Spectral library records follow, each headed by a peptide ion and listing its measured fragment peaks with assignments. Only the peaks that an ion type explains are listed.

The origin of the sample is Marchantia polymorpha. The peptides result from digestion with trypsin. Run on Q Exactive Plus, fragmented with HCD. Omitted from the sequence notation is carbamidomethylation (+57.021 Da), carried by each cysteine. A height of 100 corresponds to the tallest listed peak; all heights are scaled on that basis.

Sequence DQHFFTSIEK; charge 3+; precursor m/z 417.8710
102.055 6 E immonium
110.071 24 H immonium
120.081 100 F immonium
129.102 29 y1-H2O
130.086 15 y1-NH3
147.112 31 y1
161.091 2 int TS-CO
171.076 4 int TS-H2O
173.128 39 int SI-CO
189.087 3 int TS
201.123 15 int SI
215.139 4 int IE-CO
227.065 2 b2-NH3
238.638 3 y4++
243.133 4 int IE
257.139 4 int HF-CO
258.144 34 y2-H2O
264.613 2 b4++
266.124 2 int QH
276.155 29 y2
284.160 4 int TSI-H2O
285.134 7 int HF
289.162 2 y5++
302.169 3 int TSI
330.164 2 int SIE
363.140 9 b3-H2O
364.125 4 b3-NH3
379.666 2 b6-H2O++
381.150 29 b3
389.239 15 y3
413.192 2 int QHF
423.179 2 b7-H2O++
458.257 2 y4-H2O
476.270 38 y4
495.753 3 y8-H2O++
500.222 7 a4
504.759 4 y8++
511.194 5 b4-NH3
528.219 16 b4
559.304 2 y5-H2O
577.316 25 y5
647.289 3 a5
675.285 7 b5
724.384 4 y6
758.324 3 b6-H2O
845.357 2 b7-H2O
871.446 2 y7
Probability: 99%

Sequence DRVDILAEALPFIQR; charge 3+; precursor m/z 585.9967
101.071 1 Q immonium
102.055 14 E immonium
120.081 6 F immonium
157.133 3 int LA-CO
173.092 3 int AE-CO
175.119 8 y1
185.128 3 int LA
201.086 12 int AE
211.143 1 int LP
217.132 6 int PF-CO
242.148 1 int IQ
245.128 7 int PF
272.124 2 int AEA
286.150 2 y2-NH3
303.177 4 y2
330.694 27 y5++
356.701 3 b6++
358.211 1 int LPF
387.235 2 y6++
392.221 8 b7++
399.231 2 y3-NH3
416.261 8 y3
456.742 6 b8++
563.330 11 y4
599.314 15 b5
643.353 2 y5-NH3
660.381 100 y5
712.396 20 b6
773.467 9 y6
783.433 18 b7
844.506 6 y7
884.480 2 a8
912.477 26 b8
955.522 6 a9
973.543 3 y8
983.513 33 b9
1044.583 2 y9
1096.594 6 b10
Probability: 99%

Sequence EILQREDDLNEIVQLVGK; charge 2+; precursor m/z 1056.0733
101.071 12 Q immonium
129.102 20 y1-H2O
130.086 7 y1-NH3
147.112 15 y1
185.165 4 int IV-CO
186.123 12 y2-H2O
204.134 68 y2
213.159 7 int IV
214.154 5 int LQ-CO
215.139 7 a2
228.133 17 int LN
242.150 9 int LQ
243.134 7 b2
244.092 5 int NE
303.201 43 y3
341.217 25 int IVQ
357.178 5 int LNE
416.285 37 y4
527.315 11 y5-NH3
544.343 29 y5
613.800 9 b10++
640.380 4 b5
643.409 28 y6
669.317 12 b11-H2O++
669.817 12 b11-NH3++
678.323 100 b11++
725.861 8 b12-H2O++
727.861 7 y13-NH3++
734.865 56 b12++
756.497 8 y7
769.415 5 b6
775.396 7 b13-H2O++
775.889 9 b13-NH3++
784.401 34 b13++
839.430 3 b14-H2O++
839.914 5 b14-NH3++
840.422 6 b14-NH3++ 13C
848.428 30 b14++
884.443 22 b7
895.966 4 b15-H2O++
896.463 6 b15-NH3++
904.967 30 b15++
935.005 6 y16++
954.498 6 b16++
983.016 4 b17++
991.542 6 y17++
999.462 37 b8
1047.061 54 precursor-H2O++
1112.647 12 y10
1226.603 10 b10
1227.675 10 y11
1337.631 5 b11-H2O
1355.640 38 b11
1450.699 4 b12-H2O
1451.701 4 b12-NH3
1468.725 33 b12
1539.797 7 a13
1550.762 4 b13-NH3
1567.792 40 b13
1695.847 21 b14
1808.917 16 b15
1908.004 14 b16
Probability: 99%

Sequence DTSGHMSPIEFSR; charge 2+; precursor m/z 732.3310
110.071 33 H immonium
120.080 9 F immonium
158.092 7 y1-NH3
167.093 9 int GH-CO
175.118 31 y1
189.086 6 a2
195.087 11 int GH
199.070 7 b2-H2O
217.080 9 b2
245.125 8 y2-NH3
262.150 12 y2
269.105 4 int HM
282.119 5 int SGH
286.101 6 b3-H2O
409.217 20 y3
470.196 30 a5
498.192 39 b5
538.254 6 y4
543.259 6 y9-H2O++
552.267 32 y9++
580.779 17 y10++
601.236 10 a6
611.221 6 b6-H2O
615.289 6 y11-H2O++
624.292 24 y11++
629.234 26 b6
665.811 7 y12-H2O++
674.821 22 y12++
698.251 4 b7-H2O
716.264 19 b7
723.325 46 precursor-H2O++
748.395 62 y6
835.428 100 y7
966.469 89 y8
1055.444 5 b10
1160.544 8 y10
Probability: 99%

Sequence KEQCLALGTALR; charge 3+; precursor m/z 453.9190
102.055 1 E immonium
131.081 3 int GT-CO
133.043 6 C(cam) immonium
141.065 1 int GT-H2O
143.118 2 int LG-CO
157.133 6 int LA-CO
158.092 3 y1-NH3
159.076 2 int GT
171.112 2 int LG
173.091 1 int TA
175.118 18 y1
185.128 3 int LA
212.102 5 int GTA-H2O
230.112 2 int GTA
230.647 2 y4++
240.133 3 b2-H2O
250.152 9 y5-H2O++
258.109 1 int EQ
258.144 5 b2
271.176 5 y2-NH3
273.619 9 b4++
288.202 8 y2
289.095 3 int QC
306.694 10 y6-H2O++
330.161 7 b5++
342.212 4 y3-NH3
343.198 2 int ALGT
345.157 3 int CLA
357.164 2 b6-NH3++
359.239 15 y3
365.679 3 b6++
368.191 1 b3-H2O
386.202 5 b3
400.128 2 int EQC-H2O
402.179 3 int QCL
418.136 2 int EQC
460.286 18 y4
473.215 3 int QCLA
499.297 22 y5-H2O
517.308 100 y5
518.239 1 a4
528.221 3 b4-H2O
529.205 7 b4-NH3
546.232 45 b4
612.381 16 y6-H2O
630.391 50 y6
641.303 2 b5-H2O
642.295 3 b5-NH3
659.316 25 b5
683.414 8 y7-H2O
701.427 17 y7
712.342 3 b6-H2O
713.329 6 b6-NH3
730.352 39 b6
Probability: 99%